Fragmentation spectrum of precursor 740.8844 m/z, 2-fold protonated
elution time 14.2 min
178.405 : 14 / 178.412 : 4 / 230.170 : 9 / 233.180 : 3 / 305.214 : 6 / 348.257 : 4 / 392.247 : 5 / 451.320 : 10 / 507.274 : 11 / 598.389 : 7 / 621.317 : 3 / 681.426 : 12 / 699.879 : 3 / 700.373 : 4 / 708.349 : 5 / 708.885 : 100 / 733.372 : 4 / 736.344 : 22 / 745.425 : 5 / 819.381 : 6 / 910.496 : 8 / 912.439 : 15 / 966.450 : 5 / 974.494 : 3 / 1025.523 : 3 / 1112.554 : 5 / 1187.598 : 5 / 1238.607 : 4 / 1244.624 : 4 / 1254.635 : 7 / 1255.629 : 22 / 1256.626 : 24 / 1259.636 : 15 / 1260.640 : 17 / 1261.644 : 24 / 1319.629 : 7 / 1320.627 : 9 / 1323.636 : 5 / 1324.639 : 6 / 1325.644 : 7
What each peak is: 451.320 y1 +K[+304.2071], 598.389 y2 +F, 745.425 y3 +M[+15.9949], 974.494 y5 +ND, 392.247 b1 +[+304.2071]-S, 507.274 b2 +D, 621.317 b3 +N, 736.344 b4 +D, 681.426 y3-64, 910.496 y5-64, 1025.523 y6-64, 819.381 b5-64, 966.450 b6-64, 708.349 a4, 708.885 p-64^2, 305.214 intact tag
Best hit: [+304.2071]-SDNDM[+15.9949]FK[+304.2071]
Certainty: very strong
Other possibilities: -
Molecular formula: C51[13C]14H103N11[15N]4O21S
Calculated mass: 1479.7525 Da
Mass error: +1.2 ppm
Cleavages seen: 6 of 6
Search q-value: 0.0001
From protein: Rab GTPase-binding effector protein 1 (RABEP1, Q15276)
Position in protein: 393-399
Protein's organism: Homo sapiens

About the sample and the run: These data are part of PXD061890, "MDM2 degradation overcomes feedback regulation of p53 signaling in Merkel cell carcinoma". The biological source of the sample is Homo sapiens. The protease here was trypsin. MS2 spectra: HCD, acquired on Orbitrap Fusion Lumos.